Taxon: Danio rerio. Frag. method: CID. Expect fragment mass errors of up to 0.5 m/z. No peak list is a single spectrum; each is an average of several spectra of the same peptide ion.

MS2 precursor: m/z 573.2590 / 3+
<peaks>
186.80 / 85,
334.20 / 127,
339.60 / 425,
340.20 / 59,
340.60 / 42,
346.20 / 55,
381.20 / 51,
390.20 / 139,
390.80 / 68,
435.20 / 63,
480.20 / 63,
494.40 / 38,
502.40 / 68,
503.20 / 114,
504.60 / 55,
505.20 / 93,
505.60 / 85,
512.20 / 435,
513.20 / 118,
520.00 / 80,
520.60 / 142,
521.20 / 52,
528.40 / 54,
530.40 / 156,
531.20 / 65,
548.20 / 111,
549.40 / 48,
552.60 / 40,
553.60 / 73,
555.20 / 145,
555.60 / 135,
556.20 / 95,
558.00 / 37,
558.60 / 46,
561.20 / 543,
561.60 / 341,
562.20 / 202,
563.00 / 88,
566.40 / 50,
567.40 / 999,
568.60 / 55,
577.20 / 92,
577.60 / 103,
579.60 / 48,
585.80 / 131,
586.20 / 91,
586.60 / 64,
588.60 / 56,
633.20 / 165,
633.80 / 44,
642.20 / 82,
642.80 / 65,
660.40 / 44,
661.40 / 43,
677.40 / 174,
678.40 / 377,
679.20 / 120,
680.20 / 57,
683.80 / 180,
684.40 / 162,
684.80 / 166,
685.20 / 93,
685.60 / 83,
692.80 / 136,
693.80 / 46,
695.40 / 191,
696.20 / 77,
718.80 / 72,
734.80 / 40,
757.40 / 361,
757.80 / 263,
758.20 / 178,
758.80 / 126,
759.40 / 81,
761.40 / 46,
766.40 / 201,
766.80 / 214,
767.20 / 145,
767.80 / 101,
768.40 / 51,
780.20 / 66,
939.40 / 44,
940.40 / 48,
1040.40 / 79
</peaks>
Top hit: DAFTLFDETPTGEM(ox)K - 0.99
Mods: oxidation on M14
Bonds covered: 8 of 14
Ion assignments: b3+ (334.20), y6++ (339.60), y7++ (390.20), b4+ (435.20), y4+ (480.20), y9++ (512.20), b9++ (520.60), b5+ (548.20), parent-H2O+++ (567.40), y10++ (585.80), y11++ (642.20), y6-H2O+ (660.40), b6-H2O+ (677.40), y6+ (678.40), y12++ (692.80), b6+ (695.40), y13-H2O++ (757.40), y13++ (766.80), b8+ (939.40), b9+ (1040.40)